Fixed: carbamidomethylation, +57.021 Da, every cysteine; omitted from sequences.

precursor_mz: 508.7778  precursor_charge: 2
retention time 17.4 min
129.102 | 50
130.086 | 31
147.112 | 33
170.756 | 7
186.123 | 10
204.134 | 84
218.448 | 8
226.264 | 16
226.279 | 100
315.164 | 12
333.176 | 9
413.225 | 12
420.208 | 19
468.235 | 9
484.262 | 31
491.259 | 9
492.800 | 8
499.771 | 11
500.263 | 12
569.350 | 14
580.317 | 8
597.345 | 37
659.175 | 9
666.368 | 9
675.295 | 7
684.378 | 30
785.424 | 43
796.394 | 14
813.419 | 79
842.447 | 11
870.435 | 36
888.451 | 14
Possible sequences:
1. RQQAISEGK	0.99
Modifications: none; Precursor mass error: -0.0 ppm; Explained intensity: 76%; Cleavages seen: 6 of 8; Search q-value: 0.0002; Taxon: Chlamydomonas reinhardtii; Measured neutral mass: 1015.541 Da
Fragment matches: y1-H2O 129.10 | y1-NH3 130.09 | y1 147.11 | y2-H2O 186.12 | y2 204.13 | y3-H2O 315.16 | y3 333.18 | b3 413.23 | y4 420.21 | b4 484.26 | parent-H2O++ 499.77 | parent-NH3++ 500.26 | a5 569.35 | b5-NH3 580.32 | b5 597.35 | b6-H2O 666.37 | b6 684.38 | a7 785.42 | b7-NH3 796.39 | b7 813.42 | a8 842.45 | b8 870.44

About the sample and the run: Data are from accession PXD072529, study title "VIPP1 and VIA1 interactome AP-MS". Species in the dataset: Synechocystis sp. PCC 6803 and Chlamydomonas reinhardtii. Conditions of this sample: extract: co-immunoprecipitation eluate, in-gel trypsin digest. The digest was prepared with trypsin. Ions fragmented via HCD.